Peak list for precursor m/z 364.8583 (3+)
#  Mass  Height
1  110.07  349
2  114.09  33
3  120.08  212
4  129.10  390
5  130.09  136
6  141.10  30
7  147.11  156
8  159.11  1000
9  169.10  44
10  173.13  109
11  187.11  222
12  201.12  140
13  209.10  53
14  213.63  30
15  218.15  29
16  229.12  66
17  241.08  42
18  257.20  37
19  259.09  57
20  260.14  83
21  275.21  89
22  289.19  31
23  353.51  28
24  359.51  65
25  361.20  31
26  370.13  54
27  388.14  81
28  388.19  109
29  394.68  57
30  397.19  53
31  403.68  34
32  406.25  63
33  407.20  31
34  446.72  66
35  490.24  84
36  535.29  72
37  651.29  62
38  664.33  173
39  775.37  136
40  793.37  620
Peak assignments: [(147.11, "y1"), (275.21, "y2"), (406.25, "y3"), (535.29, "y4"), (664.33, "y5"), (793.37, "y6"), (397.19, "y6++"), (446.72, "y7++"), (490.24, "y8++"), (201.12, "b2"), (129.10, "y1-H2O"), (130.09, "y1-NH3"), (257.20, "y2-H2O"), (775.37, "y6-H2O"), (388.19, "y6-H2O++"), (173.13, "a2"), (370.13, "int EEE-H2O"), (388.14, "int EEE")]
Matches:
- LSVEEEMKK, probability 99%
PTMs: none
Formula: C46H81N11O17S
Theoretical neutral mass: 1091.5533 Da
Precursor error: -0.2 ppm
Cleavages seen: 8 of 8
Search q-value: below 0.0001
Precursor neutral mass: 1091.553 Da
Order not shown by the fragments: none

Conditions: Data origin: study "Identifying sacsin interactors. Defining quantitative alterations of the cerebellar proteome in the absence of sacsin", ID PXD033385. The study covers Homo sapiens and Mus musculus. The study asks what sacsin, the protein lost in the neurodegenerative ataxia ARSACS, does in neurons. Endogenous sacsin was immunoprecipitated from SH-SY5Y cells differentiated into neurons, with SACS knockout cells as the negative control, to find its interactors. Label-free proteomics compared cerebella of 5-month-old Sacs knockout and wild-type mice (3 each, each injected twice). Recorded for this sample: strain: C57BL/6; material: cerebellum; genotype: wild type; extract: whole tissue lysate (8 M urea); method: Orbitrap Exploris 480. The digestion used trypsin. Fragmentation type: HCD.